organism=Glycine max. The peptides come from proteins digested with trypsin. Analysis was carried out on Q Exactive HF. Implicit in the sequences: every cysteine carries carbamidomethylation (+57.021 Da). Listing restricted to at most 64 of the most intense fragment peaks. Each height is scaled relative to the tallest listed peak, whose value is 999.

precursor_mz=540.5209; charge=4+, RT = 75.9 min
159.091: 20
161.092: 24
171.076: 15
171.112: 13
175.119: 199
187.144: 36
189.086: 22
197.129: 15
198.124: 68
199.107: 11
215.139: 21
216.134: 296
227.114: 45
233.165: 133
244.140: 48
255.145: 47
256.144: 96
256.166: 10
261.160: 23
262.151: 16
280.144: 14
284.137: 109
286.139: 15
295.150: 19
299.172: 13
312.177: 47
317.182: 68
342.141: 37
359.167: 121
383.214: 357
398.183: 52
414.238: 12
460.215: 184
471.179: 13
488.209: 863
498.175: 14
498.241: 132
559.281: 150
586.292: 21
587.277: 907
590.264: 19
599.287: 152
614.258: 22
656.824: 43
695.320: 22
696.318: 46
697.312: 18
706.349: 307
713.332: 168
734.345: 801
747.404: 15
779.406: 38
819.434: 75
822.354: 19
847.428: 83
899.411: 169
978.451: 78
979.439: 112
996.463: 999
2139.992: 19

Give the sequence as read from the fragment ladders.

A neutral mass of 2158.054 Da follows from the precursor at m/z 540.5209 with charge 4+.

y ladder from the C-terminus, baseline water + proton = 19.018:
y1 175.119: +156.101 = R
y2 312.177: +137.058 = H
y3 383.214: +71.037 = A
y4 498.241: +115.027 = D
y5 599.287: +101.046 = T
y6 713.332: +114.045 = N
y7 899.411: +186.079 = W
y8 996.463: +97.052 = P
Gap from the last y ion to MH+: 1162.60 = a gap, not read here

For the b series, read from the N-terminus and start from a proton (1.007):
b2 244.140: +243.133 = a mass that would fit D + K, or R + S
b3 359.167: +115.027 = D
b4 488.209: +129.042 = E
b5 587.277: +99.068 = V
b6 734.345: +147.068 = F
b7 847.428: +113.083 = L/I

Given the precursor mass, the b ion at 847.428 and the y ion at 996.463 break bonds that are 316.18 apart: a gap, not read here

From these steps alone: {243.133}DEVFL{316.18}PWNTDAHR. Read L as L or I.

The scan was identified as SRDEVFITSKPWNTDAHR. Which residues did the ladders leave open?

243.133: SR, 243.133 by calculation
316.18: TSK, 316.175 by calculation
Total: 2158.056 Da calculated, 2158.054 Da from the precursor.

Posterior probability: 0.99
Peak identities: imm(W) = 159.091; int TS-CO = 161.092; int TS-H2O = 171.076; y1 = 175.119; int IT-CO = 187.144; int TS = 189.086; int IT-H2O = 197.129; int SK-H2O = 198.124; int IT = 215.139; int SK = 216.134; b2-NH3 = 227.114; int FI-CO = 233.165; b2 = 244.140; int PW-CO = 256.144; int FI = 261.160; int PW = 284.137; y2-NH3 = 295.150; int TSK-H2O = 299.172; y2 = 312.177; int TSK = 317.182; b3-NH3 = 342.141; b3 = 359.167; y3 = 383.214; int PWN = 398.183; a4 = 460.215; b4-NH3 = 471.179; b4 = 488.209; y4 = 498.241; a5 = 559.281; b5 = 587.277; y5 = 599.287; int PWNTD = 614.258; y11²⁺ = 656.824; y6-H2O = 695.320; a6 = 706.349; y6 = 713.332; b6 = 734.345; a7 = 819.434; b7 = 847.428; y7 = 899.411; y8-H2O = 978.451; y8-NH3 = 979.439; y8 = 996.463